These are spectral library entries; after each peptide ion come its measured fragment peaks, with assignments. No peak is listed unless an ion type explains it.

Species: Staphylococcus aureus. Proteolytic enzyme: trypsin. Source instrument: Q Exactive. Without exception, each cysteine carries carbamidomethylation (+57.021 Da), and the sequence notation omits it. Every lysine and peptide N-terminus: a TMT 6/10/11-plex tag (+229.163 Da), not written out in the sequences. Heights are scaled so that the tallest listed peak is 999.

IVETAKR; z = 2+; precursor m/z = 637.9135
112.087 : 60 immonium R-NH3
175.119 : 421 y_1
230.170 : 999 intact tag
315.259 : 340 a_1
343.254 : 505 b_1
352.734 : 90 y_4^2
414.328 : 33 a_2
442.323 : 210 b_2
543.374 : 38 a_3
550.862 : 124 b_6^2
603.414 : 70 y_3
628.909 : 197 precursor-H2O^2
672.413 : 100 b_4
687.435 : 62 y_4-NH3
704.462 : 293 y_4
743.449 : 89 b_5
816.479 : 68 y_5-NH3
833.504 : 225 y_5
915.545 : 133 y_6-NH3
932.572 : 688 y_6
ID confidence: 99%